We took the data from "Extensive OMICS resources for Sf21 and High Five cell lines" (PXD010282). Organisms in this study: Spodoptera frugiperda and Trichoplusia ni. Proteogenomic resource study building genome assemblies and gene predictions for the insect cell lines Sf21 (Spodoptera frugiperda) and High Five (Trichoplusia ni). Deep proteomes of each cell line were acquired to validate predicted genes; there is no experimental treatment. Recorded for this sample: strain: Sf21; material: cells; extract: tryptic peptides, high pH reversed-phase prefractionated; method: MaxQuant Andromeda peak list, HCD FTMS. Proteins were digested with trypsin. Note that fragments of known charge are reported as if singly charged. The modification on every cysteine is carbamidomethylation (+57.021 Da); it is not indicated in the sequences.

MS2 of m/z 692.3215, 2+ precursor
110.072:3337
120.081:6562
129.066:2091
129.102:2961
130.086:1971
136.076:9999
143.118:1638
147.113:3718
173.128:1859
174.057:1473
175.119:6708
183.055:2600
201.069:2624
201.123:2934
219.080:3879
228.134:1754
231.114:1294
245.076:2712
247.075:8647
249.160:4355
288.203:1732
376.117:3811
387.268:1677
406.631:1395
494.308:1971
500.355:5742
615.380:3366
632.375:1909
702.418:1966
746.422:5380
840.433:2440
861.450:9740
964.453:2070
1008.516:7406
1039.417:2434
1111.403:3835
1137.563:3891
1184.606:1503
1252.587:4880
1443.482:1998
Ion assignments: 861.450: y7 | 247.075: b2 | 1008.516: y8 | 175.119: y1 | 120.081: immonium F | 500.355: y4 | 746.422: y6 | 1252.587: y10 | 1137.563: y9 | 219.080: a2 | 376.117: b3 | 615.380: y5 | 245.076: internal-DE | 288.203: y2 | 387.268: y3
Potential peptides:
* MDEFDMDIVIR, good, 90%
Theoretical neutral mass: 1382.6210 Da | Matched intensity: 54% | Bond coverage: 10 of 10 | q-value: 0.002